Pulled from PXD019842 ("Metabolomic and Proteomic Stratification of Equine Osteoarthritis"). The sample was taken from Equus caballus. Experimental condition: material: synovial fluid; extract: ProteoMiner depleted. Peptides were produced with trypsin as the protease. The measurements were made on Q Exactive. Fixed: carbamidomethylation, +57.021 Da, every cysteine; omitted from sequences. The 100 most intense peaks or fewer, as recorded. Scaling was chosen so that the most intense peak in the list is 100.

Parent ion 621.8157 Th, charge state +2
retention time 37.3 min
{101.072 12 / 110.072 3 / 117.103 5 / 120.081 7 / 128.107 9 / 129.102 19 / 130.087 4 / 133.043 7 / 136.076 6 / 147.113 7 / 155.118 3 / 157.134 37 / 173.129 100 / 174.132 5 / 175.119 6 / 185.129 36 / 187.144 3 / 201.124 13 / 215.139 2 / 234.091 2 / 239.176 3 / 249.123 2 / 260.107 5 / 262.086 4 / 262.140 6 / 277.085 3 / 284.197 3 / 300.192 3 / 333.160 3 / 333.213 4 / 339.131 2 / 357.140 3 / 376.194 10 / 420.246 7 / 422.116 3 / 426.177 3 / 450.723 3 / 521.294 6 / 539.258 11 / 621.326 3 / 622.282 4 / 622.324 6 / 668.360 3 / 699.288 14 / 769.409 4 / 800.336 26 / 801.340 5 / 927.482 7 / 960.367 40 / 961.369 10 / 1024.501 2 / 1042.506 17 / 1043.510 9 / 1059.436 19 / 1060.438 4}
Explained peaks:
173.129  a2
129.102  y1-18
1042.506  y10
201.124  b2
1043.510  y10 13C
420.246  y4
147.113  y1
927.482  y9
120.081  immonium F
521.294  y5
174.132  a2 13C
769.409  y7
333.213  y3
130.087  y1-17
668.360  y6
1024.501  y10-18
Sequence: TVDGTTFTSSVK
Confidence: 0.99
Alternatives: none
Calculated monoisotopic mass: 1241.6139 Da
Explained intensity: 39%
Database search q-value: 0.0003
Protein match: Inter-alpha-trypsin inhibitor heavy chain 2 (ITIH2, F7DAF6)
Protein positions: 122-133
Taxon: Equus caballus
Order not shown by the fragments: T1-V2, G4-T5, S10-V11